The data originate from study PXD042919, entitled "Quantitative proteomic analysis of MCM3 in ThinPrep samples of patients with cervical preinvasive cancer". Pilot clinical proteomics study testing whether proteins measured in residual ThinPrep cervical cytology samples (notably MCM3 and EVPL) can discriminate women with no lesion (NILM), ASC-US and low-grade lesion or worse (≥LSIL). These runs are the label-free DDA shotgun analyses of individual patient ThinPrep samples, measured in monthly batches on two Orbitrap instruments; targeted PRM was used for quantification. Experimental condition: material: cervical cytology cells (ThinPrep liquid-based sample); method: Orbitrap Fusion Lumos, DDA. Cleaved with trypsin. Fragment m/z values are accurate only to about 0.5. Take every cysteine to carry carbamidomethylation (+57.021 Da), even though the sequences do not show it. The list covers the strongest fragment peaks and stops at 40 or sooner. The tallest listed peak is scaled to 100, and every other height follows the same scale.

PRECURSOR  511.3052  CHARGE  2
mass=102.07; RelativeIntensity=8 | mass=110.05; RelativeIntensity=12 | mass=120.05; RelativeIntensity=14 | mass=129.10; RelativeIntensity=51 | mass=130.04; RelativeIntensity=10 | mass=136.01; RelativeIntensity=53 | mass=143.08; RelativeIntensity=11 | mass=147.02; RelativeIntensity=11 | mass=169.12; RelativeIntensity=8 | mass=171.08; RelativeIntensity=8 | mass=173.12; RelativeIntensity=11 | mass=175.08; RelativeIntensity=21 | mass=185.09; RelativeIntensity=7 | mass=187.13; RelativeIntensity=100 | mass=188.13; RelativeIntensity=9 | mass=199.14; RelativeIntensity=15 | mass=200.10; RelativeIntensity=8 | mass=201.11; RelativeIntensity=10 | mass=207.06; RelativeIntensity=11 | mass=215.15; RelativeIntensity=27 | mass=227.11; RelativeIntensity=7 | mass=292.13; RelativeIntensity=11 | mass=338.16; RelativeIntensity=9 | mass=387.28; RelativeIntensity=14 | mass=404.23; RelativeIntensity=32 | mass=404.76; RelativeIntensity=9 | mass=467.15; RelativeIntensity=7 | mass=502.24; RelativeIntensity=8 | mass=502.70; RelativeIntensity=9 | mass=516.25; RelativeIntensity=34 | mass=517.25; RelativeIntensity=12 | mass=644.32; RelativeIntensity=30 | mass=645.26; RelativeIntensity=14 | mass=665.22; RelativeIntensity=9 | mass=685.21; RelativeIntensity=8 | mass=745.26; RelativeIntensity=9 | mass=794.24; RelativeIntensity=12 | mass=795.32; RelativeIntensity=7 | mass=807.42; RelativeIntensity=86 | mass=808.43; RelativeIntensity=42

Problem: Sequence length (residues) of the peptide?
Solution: Number of residues: 8.

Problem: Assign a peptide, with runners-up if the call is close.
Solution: TIYKEVIR
Certainty: secure
Next best: n/a

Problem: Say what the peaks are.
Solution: {"a(2)": 187.13, "y(6)": 807.42, "Imm-Y": 136.01, "y(6) 13C": 808.43, "y(4)": 516.25, "y(6)^2+": 404.23, "y(5)": 644.32, "b(2)": 215.15, "y(1)": 175.08, "y(5) 13C": 645.26, "y(3)": 387.28, "y(4) 13C": 517.25, "precursor-18^2+": 502.24}

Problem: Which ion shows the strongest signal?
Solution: The ion a(2) accounts for m/z 187.13: the first 2 residues (TI), charge 1+, minus CO.

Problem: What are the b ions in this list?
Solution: b2.